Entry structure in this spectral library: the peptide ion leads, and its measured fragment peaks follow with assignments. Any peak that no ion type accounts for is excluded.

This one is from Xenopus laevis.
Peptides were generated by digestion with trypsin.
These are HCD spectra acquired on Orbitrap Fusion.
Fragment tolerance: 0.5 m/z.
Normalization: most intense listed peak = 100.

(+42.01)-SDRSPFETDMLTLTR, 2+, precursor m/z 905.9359
```
[130.1:19] "b1",
[175.2:44] "y1",
[259.2:20] "y2-NH3",
[372.2:17] "y3-NH3",
[401.2:32] "b3",
[473.3:15] "y4-NH3",
[488.3:30] "b4",
[734.4:79] "y6",
[735.3:26] "y6 M+1",
[783.8:59] "y13^2+",
[897.0:100] "precursor-H2O^2+",
[950.5:35] "y8",
[951.5:18] "y8 M+1",
[1077.4:67] "b9",
[1078.4:44] "b9 M+1",
[1321.6:15] "b11",
[1323.7:35] "y11",
[1324.6:30] "y11 M+1",
[1410.6:28] "y12",
[1411.5:18] "y12 M+1"
```
Certainty: near certain

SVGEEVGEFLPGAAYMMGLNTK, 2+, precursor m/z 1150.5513
```
[147.1:8] "y1",
[159.1:9] "a2",
[187.1:20] "b2",
[244.2:6] "b3",
[355.2:5] "b4-H2O",
[362.2:6] "y3",
[373.1:8] "b4",
[484.1:12] "b5-H2O",
[502.2:12] "b5",
[532.3:17] "y5",
[583.3:9] "b6-H2O",
[601.2:10] "b6",
[663.3:14] "y6",
[664.3:6] "y6 M+1",
[769.3:10] "b8-H2O",
[794.3:12] "y7",
[916.4:8] "b9-H2O",
[934.4:5] "b9",
[957.4:10] "y8",
[1028.4:7] "y9",
[1029.5:9] "b10-H2O",
[1030.5:5] "b10-H2O M+1",
[1156.6:6] "y11",
[1235.7:5] "y12-H2O",
[1236.5:7] "y12-NH3",
[1253.6:100] "y12",
[1254.5:80] "y12 M+1",
[1366.7:18] "y13",
[1367.6:13] "y13 M+1",
[1513.7:11] "y14",
[1514.7:11] "y14 M+1",
[1699.8:11] "y16",
[1700.7:12] "y16 M+1"
```
Certainty: near certain

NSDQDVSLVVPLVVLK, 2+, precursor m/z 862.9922
```
[129.1:100] "y1-H2O",
[147.1:56] "y1",
[185.1:53] "b2-NH3",
[202.1:60] "b2",
[300.1:39] "b3-NH3",
[342.2:34] "y3-NH3",
[359.3:51] "y3",
[668.4:65] "y6",
[669.4:24] "y6 M+1",
[762.6:31] "y14^2+",
[767.4:41] "y7",
[866.6:41] "y8",
[940.5:38] "b9-H2O",
[1066.7:61] "y10",
[1280.9:24] "y12"
```
Certainty: near certain

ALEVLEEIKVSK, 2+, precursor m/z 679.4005
```
[129.1:85] "y1-H2O",
[147.1:31] "y1",
[157.0:94] "a2",
[185.0:100] "b2",
[234.1:24] "y2",
[314.1:92] "b3",
[413.3:35] "b4",
[461.2:22] "y4",
[574.2:25] "y5",
[587.4:24] "y10^2+",
[655.5:45] "b6",
[814.5:21] "y7-H2O",
[832.4:65] "y7",
[945.6:78] "y8",
[946.6:35] "y8 M+1",
[1044.5:49] "y9",
[1045.5:32] "y9 M+1",
[1155.6:20] "y10-H2O",
[1156.6:17] "y10-H2O M+1",
[1173.7:31] "y10"
```
Certainty: near certain

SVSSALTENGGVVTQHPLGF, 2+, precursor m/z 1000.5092
```
[159.1:37] "a2",
[187.1:67] "b2",
[414.2:93] "b5-H2O",
[432.1:47] "b5",
[433.2:100] "y4",
[570.2:57] "y5",
[799.4:90] "y7",
[800.5:37] "y7 M+1",
[898.4:96] "y8",
[899.4:53] "y8 M+1",
[1054.4:60] "y10",
[1111.5:92] "y11",
[1112.6:48] "y11 M+1",
[1225.6:58] "y12",
[1226.5:54] "y12 M+1",
[1354.6:50] "y13",
[1455.8:91] "y14",
[1456.7:66] "y14 M+1"
```
Certainty: near certain